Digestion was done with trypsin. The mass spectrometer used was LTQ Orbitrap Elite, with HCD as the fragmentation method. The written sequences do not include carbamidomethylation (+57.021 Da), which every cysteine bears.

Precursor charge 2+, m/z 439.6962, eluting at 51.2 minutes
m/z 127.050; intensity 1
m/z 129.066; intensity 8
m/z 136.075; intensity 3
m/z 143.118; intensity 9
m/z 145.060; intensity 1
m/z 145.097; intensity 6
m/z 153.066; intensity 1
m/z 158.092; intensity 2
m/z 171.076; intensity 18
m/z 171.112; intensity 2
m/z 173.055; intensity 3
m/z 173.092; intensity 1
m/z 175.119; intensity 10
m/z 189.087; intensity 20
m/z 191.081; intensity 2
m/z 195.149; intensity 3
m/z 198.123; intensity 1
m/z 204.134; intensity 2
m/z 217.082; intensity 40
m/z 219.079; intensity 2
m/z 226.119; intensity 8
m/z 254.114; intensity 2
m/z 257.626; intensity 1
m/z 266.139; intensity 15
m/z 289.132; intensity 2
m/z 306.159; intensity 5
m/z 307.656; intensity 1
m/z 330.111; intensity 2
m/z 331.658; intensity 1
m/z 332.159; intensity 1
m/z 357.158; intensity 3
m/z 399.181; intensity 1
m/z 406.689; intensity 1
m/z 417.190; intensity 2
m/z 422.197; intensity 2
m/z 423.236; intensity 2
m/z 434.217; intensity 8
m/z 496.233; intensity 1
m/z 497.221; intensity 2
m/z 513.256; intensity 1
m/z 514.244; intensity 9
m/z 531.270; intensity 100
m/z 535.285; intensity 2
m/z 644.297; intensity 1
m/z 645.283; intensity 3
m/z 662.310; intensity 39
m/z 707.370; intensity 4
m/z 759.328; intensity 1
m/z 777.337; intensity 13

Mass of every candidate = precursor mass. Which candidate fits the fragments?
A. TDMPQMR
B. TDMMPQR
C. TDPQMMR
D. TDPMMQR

Option A. Matched b and y ions per candidate: 9 for A, 7 for B, 6 for C and 6 for D.

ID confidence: almost certain, 99%
Assignments: y1 +R = 175.119, y2 +M = 306.159, y3 +Q = 434.217, y4 +P = 531.270, y4^2 = 266.139, y5 +M = 662.310, y5^2 = 331.658, y6 +D = 777.337, b2 +TD = 217.082, y1-NH3 = 158.092, y2-NH3 = 289.132, y3-NH3 = 417.190, y4-H2O = 513.256, y4-NH3 = 514.244, y4-NH3^2 = 257.626, y5-NH3 = 645.283, y6-H2O = 759.328, b3-H2O = 330.111, a2 = 189.087, internal-PQ-CO = 198.123, internal-PQ = 226.119, internal-MPQ = 357.158